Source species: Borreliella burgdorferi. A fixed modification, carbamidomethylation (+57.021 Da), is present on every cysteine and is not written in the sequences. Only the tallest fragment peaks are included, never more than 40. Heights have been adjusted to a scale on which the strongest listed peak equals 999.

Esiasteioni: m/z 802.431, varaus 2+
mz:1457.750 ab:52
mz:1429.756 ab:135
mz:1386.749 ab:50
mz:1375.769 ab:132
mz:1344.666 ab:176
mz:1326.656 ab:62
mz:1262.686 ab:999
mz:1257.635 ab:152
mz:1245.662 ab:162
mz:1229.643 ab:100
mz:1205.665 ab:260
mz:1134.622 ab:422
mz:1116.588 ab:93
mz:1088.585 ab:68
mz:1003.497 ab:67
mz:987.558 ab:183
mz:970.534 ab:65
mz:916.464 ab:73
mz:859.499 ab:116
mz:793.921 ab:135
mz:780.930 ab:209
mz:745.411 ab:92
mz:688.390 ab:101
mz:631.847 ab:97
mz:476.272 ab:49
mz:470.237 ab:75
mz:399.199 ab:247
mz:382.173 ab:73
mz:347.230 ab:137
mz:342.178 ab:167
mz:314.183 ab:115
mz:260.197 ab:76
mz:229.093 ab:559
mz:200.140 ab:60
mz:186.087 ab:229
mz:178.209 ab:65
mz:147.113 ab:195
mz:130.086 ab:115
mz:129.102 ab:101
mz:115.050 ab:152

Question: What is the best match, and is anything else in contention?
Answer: {"[+42.0106]-AN[+0.9840]LGAFQNRLESIK": 0.90}

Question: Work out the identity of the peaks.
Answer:
147.11,y1
260.20,y2
347.23,y3
476.27,y4
859.50,y7
987.56,y8
1134.62,y9
1205.67,y10
1262.69,y11
631.85,y11 2+
1375.77,y12
688.39,y12 2+
1257.64,b11
1344.67,b12
1457.75,b13
129.10,y1-H2O
130.09,y1-NH3
970.53,y8-NH3
1245.66,y11-NH3
1326.66,b12-H2O
1229.64,a11
1429.76,a13
793.92,prec-NH3 2+

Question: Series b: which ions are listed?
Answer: b11, b12 and b13.

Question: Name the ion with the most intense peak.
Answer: The ion y11 gives the peak at m/z 1262.686; it corresponds to the last 11 residues (GAFQNRLESIK), charge 1+.